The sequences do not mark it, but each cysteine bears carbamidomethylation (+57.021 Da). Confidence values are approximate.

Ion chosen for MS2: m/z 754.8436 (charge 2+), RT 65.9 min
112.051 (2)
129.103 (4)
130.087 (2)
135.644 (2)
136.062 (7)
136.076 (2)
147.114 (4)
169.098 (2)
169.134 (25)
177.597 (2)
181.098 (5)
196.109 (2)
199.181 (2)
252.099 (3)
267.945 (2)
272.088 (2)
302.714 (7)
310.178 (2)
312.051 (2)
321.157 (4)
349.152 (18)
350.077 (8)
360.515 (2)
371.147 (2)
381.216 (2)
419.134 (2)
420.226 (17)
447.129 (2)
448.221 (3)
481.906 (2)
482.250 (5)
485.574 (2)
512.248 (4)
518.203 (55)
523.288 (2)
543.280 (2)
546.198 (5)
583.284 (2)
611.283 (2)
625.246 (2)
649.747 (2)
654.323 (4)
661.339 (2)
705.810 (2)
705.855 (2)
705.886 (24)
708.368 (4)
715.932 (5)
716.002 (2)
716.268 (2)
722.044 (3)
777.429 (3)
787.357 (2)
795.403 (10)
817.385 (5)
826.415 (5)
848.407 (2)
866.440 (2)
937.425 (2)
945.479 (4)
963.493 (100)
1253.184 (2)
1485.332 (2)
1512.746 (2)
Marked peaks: 129.103 y1-H2O, 130.087 y1-NH3, 136.076 imm. Y, 147.114 y1, 169.098 PA internal, 252.099 b3-H3PO4, 310.178 y2, 349.152 b4-H3PO4, 350.077 b3, 381.216 y3, 419.134 a4, 447.129 b4, 448.221 b5-H3PO4, 482.250 y10 2+, 512.248 PASGQA internal, 518.203 a5, 523.288 y5, 546.198 b5, 625.246 b6-H2O, 705.855 prec-H3PO4 2+, 708.368 y7, 795.403 y8, 866.440 y9, 945.479 y10-H2O, 963.493 y10
Putative IDs: {"[Gln->pyro-Glu]-QGT[Phospho]PVPASGQAAAYK": 0.99}
Modified residues: cyclisation to pyroglutamate on the N-terminus and phosphorylation on T3 | Monoisotopic mass: 1507.6708 Da | Precursor mass error: +1.2 ppm | Intensity explained: 61% | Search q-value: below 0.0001 | Species: Homo sapiens | Residues whose order the peaks leave open: Q1-T3, G9-Q10

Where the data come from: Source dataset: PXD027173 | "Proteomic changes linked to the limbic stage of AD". organism=Homo sapiens. Protease for the digest: trypsin. Mass spectrometer: Q Exactive HF. Fragmentation method: HCD.